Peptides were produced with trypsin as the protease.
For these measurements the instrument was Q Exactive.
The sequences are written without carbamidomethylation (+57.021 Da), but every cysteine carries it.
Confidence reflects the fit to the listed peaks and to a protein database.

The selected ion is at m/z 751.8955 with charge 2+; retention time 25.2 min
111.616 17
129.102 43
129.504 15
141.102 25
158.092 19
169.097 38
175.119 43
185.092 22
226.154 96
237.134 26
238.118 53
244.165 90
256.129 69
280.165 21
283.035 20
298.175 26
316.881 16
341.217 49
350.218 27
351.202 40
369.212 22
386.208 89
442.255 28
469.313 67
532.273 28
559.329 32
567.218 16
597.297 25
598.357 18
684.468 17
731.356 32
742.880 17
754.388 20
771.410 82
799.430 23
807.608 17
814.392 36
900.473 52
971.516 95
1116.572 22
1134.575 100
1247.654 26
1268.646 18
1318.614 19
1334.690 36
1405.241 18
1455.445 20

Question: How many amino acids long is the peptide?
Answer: A total of 14 residues.

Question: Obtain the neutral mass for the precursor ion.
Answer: (m/z − 1.00728) × 2 = 1501.776 Da.

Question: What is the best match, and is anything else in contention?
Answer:
1) APSIYATNSEPKPK	0.99

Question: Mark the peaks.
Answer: 244.165 is y2; 469.313 is y4; 598.357 is y5; 799.430 is y7; 900.473 is y8; 971.516 is y9; 1134.575 is y10; 1247.654 is y11; 1334.690 is y12; 169.097 is b2; 256.129 is b3; 369.212 is b4; 532.273 is b5; 129.102 is y1-H2O; 226.154 is y2-H2O; 1116.572 is y10-H2O; 238.118 is b3-H2O; 351.202 is b4-H2O; 141.102 is a2; 341.217 is a4; 742.880 is precursor-H2O++; 185.092 is internal PS; 280.165 is internal PSI-H2O; 298.175 is internal PSI

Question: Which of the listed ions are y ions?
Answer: y2, y4, y5, y7, y8, y9, y10, y11 and y12.